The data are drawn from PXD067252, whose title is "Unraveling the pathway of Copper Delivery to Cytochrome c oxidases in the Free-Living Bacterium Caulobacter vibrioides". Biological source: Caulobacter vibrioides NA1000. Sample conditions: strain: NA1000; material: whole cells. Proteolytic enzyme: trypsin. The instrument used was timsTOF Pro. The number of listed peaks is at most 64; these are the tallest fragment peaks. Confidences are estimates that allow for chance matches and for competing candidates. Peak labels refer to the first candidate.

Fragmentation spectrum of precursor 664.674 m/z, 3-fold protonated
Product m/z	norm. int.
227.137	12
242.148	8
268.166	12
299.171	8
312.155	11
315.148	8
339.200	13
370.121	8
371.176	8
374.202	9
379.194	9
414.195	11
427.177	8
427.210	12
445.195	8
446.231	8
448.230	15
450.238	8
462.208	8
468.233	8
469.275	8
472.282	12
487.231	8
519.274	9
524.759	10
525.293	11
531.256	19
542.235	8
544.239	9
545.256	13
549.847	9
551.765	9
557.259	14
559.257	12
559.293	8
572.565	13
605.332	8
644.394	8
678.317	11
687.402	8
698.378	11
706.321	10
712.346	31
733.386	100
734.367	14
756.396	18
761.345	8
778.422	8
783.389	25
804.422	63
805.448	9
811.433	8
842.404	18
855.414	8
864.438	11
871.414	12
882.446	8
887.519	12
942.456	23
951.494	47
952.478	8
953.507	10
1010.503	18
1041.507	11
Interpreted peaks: 605.332 (y5+); 733.386 (y7+ +GA); 804.422 (y8+ +A); 951.494 (y9+ +F); 756.396 (b9+); 871.414 (b10+ +D); 942.456 (b11+ +A); 1041.507 (b12+ +V); 952.478 (y20-NH3++)
Shortlist: {"AGASIVADADAVFAGADMIVK": "highly likely, 90%"}
Modifications: none
Chemical formula: C87H142N22O29S
Bonds covered: 7 of 20
Protein: Alanine dehydrogenase (CCNA_03689, A0A0H3CC84)
Taxon: Caulobacter vibrioides
Precursor neutral mass: 1991.000 Da
Residues whose order the peaks leave open: A1-A9, G15-A16, D17-K21